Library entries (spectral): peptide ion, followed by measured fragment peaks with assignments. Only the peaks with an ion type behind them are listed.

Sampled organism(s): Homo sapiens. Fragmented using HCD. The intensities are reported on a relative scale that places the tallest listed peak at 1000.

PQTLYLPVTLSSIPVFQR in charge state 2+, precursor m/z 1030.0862
(175.119 : 37) "y1"
(226.118 : 163) "b2"
(309.155 : 110) "b3-H2O"
(327.165 : 187) "b3"
(378.202 : 41) "int TLY"
(412.255 : 43) "a4"
(422.240 : 61) "b4-H2O"
(440.249 : 110) "b4"
(498.293 : 39) "int PVTLS"
(575.317 : 85) "a5"
(585.301 : 60) "b5-H2O"
(603.312 : 137) "b5"
(646.364 : 126) "y5"
(688.401 : 79) "a6"
(698.389 : 72) "b6-H2O"
(716.397 : 104) "b6"
(933.513 : 80) "y8"
(1046.595 : 42) "y9"
(1147.649 : 72) "y10"
(1343.764 : 1000) "y12"
(1456.854 : 175) "y13"
(1619.918 : 135) "y14"
(1733.005 : 39) "y15"
(1834.055 : 60) "y16"
Confidence: 99%